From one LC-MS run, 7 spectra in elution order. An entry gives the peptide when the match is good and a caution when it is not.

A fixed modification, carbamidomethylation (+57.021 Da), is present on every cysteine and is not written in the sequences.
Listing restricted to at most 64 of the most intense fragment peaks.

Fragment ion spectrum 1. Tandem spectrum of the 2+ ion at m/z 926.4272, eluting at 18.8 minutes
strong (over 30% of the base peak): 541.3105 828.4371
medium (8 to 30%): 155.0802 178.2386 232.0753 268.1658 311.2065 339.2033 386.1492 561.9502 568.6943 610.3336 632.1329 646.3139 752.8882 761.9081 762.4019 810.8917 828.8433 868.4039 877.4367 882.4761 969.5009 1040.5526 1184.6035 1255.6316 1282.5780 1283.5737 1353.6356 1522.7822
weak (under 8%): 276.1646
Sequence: ACPGLAGSASGSKS(+79.97)PPATR
Match probability: 95%
Marked peaks:
y_2 276.1646
y_5 541.3105
y_13 1282.5780
y_17++ 810.8917
b_2 232.0753
b_4 386.1492
y_6-H3PO4 610.3336
y_9-H3PO4 882.4761
y_11-H3PO4 1040.5526
y_13-H3PO4 1184.6035
y_14-H3PO4 1255.6316
y_17-H3PO4++ 761.9081
precursor-H3PO4++ 877.4367
int(PG) 155.0802
int(PGL) 268.1658
int(PGLA) 339.2033
y_13 isotope 1283.5737

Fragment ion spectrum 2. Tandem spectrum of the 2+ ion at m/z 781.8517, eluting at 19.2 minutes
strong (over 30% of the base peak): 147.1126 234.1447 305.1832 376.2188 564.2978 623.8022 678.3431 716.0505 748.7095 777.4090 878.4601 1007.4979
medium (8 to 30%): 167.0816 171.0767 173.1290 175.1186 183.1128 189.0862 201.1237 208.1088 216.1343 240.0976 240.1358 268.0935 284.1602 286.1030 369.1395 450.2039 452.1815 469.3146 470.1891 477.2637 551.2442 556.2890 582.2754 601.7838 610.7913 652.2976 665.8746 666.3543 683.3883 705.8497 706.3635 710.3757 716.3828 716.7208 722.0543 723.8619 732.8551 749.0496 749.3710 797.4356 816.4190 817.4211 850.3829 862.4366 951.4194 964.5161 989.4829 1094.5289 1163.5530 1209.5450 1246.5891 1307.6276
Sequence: LSTS(+79.97)SETVNSTAASK
Match probability: 75%
Other contenders: LST(+79.97)SSETVNSTAASK, probability 15%; LS(+79.97)TSSETVNSTAASK, probability 5%
Marked peaks (best match):
y_1 147.1126
y_2 234.1447
y_3 305.1832
y_4 376.2188
y_5 477.2637
y_6 564.2978
y_7 678.3431
y_8 777.4090
y_9 878.4601
y_10 1007.4979
y_11 1094.5289
b_2 201.1237
y_2-H2O 216.1343
y_10-H2O 989.4829
y_12-H3PO4 1163.5530
y_12-H3PO4++ 582.2754
b_2-H2O 183.1128
b_3-H2O 284.1602
a_2 173.1290
precursor-H3PO4++ 732.8551
int(ST-H2O) 171.0767
int(ST) 189.0862

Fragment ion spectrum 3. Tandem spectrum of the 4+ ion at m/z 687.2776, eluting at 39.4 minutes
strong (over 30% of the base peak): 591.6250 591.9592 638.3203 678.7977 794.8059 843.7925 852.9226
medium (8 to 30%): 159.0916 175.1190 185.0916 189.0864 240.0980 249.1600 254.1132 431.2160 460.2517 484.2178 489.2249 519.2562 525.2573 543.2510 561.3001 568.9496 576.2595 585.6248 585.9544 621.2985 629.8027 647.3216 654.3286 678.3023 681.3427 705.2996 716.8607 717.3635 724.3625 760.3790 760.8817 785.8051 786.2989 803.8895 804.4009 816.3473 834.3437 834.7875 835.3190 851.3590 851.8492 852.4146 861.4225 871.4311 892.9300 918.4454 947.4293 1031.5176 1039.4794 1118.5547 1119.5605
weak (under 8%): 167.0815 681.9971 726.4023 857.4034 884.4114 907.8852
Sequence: EREREDES(+79.97)EDESDILEESPCGR
Match probability: 55%
Other contenders: EREREDESEDES(+79.97)DILEESPCGR, probability 35%
Marked peaks (best match):
y_1 175.1190
y_4 489.2249
y_5 576.2595
y_6 705.2996
y_7 834.3437
y_8 947.4293
b_13++ 843.7925
b_13-H3PO4++ 794.8059
b_13-H2O++ 834.7875
b_15-H3PO4++ 907.8852

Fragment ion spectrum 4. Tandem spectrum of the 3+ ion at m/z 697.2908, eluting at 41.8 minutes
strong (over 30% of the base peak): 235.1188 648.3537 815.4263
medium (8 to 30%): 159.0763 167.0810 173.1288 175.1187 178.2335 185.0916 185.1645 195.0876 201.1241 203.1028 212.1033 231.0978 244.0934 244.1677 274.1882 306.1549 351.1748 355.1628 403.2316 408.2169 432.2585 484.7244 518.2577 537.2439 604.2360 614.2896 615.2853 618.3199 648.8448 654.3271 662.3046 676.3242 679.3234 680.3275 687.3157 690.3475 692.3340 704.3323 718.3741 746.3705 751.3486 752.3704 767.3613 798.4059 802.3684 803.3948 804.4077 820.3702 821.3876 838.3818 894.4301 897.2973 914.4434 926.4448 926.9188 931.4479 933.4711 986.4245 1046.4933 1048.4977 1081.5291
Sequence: GHSETS(+79.97)TLS(+79.97)SQPSIDEVR
Match probability: 10%
Other contenders: GHS(+79.97)ETSTLS(+79.97)SQPSIDEVR, probability 10%; GHSETST(+79.97)LS(+79.97)SQPSIDEVR, probability 10%; GHSETSTLS(+79.97)S(+79.97)QPSIDEVR, probability 10%
Marked peaks (best match):
y_1 175.1187
y_2 274.1882
y_3 403.2316
y_4 518.2577
y_6 718.3741
y_7 815.4263
y_7++ 408.2169
b_2 195.0876
y_6-NH3++ 351.1748
y_7-NH3 798.4059

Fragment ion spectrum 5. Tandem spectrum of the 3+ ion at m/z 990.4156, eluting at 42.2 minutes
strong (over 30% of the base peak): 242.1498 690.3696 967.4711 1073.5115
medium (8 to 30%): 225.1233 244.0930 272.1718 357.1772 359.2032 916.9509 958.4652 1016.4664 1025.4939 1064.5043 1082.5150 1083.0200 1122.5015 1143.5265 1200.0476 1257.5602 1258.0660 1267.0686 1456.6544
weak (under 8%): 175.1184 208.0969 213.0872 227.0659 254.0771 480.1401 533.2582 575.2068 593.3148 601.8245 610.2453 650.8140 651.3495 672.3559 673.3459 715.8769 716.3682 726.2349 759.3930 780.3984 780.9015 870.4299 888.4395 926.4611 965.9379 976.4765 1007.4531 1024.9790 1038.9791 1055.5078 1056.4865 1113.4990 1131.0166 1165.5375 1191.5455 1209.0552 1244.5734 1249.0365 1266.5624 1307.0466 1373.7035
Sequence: LQDSS(+79.97)DPDTGSEEEVSSRLS(+79.97)PPHSPR
Match probability: 45%
Other contenders: LQDS(+79.97)SDPDTGSEEEVSSRLS(+79.97)PPHSPR, probability 40%
Marked peaks (best match):
y_1 175.1184
y_2 272.1718
y_3 359.2032
y_5 593.3148
y_6 690.3696
y_11++ 650.8140
y_17++ 965.9379
y_18++ 1016.4664
y_20++ 1122.5015
b_2 242.1498
b_3 357.1772
b_6 726.2349
y_6-H2O 672.3559
y_6-NH3 673.3459
y_7-H3PO4 759.3930
y_11-H3PO4++ 601.8245
y_13-H3PO4++ 715.8769
y_14-H3PO4++ 780.3984
y_16-H3PO4++ 888.4395
y_17-H3PO4++ 916.9509
y_18-H3PO4++ 967.4711
y_18-H2O++ 1007.4531
y_19-H3PO4++ 1024.9790
y_20-H3PO4++ 1073.5115
y_20-H2O++ 1113.4990
y_21-H3PO4++ 1131.0166
b_2-NH3 225.1233
int(DP) 213.0872
int(QD) 244.0930
y_14-H3PO4++ isotope 780.9015

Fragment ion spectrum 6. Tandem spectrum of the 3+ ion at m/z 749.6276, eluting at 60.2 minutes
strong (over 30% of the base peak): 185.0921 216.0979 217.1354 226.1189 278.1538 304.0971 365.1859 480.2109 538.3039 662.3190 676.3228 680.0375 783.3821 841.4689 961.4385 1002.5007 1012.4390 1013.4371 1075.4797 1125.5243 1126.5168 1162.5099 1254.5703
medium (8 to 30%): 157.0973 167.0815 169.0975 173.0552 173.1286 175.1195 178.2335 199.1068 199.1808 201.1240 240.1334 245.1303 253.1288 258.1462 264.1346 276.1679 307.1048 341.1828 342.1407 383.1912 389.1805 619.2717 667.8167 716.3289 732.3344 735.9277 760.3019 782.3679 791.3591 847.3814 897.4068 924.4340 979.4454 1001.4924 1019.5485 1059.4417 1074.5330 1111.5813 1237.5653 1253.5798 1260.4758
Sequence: GDMISQSGLS(+79.97)NSTES(+79.97)LDSMK
Match probability: 45%
Other contenders: GDMIS(+79.97)QSGLSNSTES(+79.97)LDSMK, probability 15%; GDMISQS(+79.97)GLSNSTES(+79.97)LDSMK, probability 15%; GDMISQSGLSNS(+79.97)TES(+79.97)LDSMK, probability 10%
Marked peaks (best match):
y_2 278.1538
y_3 365.1859
y_4 480.2109
y_6 760.3019
b_2 173.0552
b_3 304.0971
y_6-H3PO4 662.3190
y_7-H3PO4 791.3591
y_9-H3PO4 979.4454
y_11-H3PO4 1260.4758
Further peaks fit a co-eluting peptide: FPQLDDTSFANSR (2+), giving y_1 175.1195, b_2 245.1303, b_6 716.3289, y_8 897.4068, y_9 1012.4390, y_10 1125.5243, y_11 1253.5798

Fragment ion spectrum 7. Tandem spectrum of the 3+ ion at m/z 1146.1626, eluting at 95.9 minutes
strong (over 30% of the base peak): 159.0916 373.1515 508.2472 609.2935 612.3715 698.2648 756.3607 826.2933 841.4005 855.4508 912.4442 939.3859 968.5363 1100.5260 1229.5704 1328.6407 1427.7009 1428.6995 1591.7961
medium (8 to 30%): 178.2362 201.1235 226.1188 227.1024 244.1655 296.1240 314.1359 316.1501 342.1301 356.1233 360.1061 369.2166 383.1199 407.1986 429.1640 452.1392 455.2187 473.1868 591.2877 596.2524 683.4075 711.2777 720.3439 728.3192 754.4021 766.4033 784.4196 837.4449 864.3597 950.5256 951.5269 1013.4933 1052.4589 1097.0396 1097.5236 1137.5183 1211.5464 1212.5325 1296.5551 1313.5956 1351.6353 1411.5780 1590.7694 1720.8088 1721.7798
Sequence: TPGLSQSLALSSDES(+79.97)LDMIDDEILDDGQS(+79.97)PK
Match probability: 60%
Other contenders: TPGLSQSLALSS(+79.97)DESLDMIDDEILDDGQS(+79.97)PK, probability 25%; TPGLSQSLALS(+79.97)SDESLDMIDDEILDDGQS(+79.97)PK, probability 5%
Marked peaks (best match):
y_2 244.1655
y_5 596.2524
y_6 711.2777
y_7 826.2933
y_8 939.3859
y_9 1052.4589
y_11 1296.5551
y_12 1411.5780
b_4 369.2166
b_8 784.4196
b_9 855.4508
b_10 968.5363
y_7-H3PO4 728.3192
y_8-H3PO4 841.4005
y_12-H3PO4 1313.5956
b_8-H2O 766.4033
b_9-H2O 837.4449
b_10-H2O 950.5256
b_10-NH3 951.5269
int(DDE) 360.1061
int(IDDE) 473.1868
Further peaks fit a co-eluting peptide: WGEAGAEYVVESTGVFTTMEK (2+), giving b_3 373.1515, y_3 407.1986, y_4 508.2472, y_5 609.2935, y_6 756.3607, b_8 864.3597, y_9 1013.4933, y_10 1100.5260, y_11 1229.5704, y_12 1328.6407, y_14 1590.7694

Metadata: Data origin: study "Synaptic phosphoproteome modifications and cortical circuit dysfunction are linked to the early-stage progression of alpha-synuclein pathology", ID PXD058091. Species sampled: Mus musculus. Sample conditions: strain: C57; material: sensorimotor cortex homogenate; treatment: monomeric alpha-synuclein (control); time: 3 months post-injection; extract: phosphopeptide enrichment (PolyMAC). Protease used: trypsin. The instrument in this experiment was Orbitrap Fusion Lumos; ions were fragmented by HCD.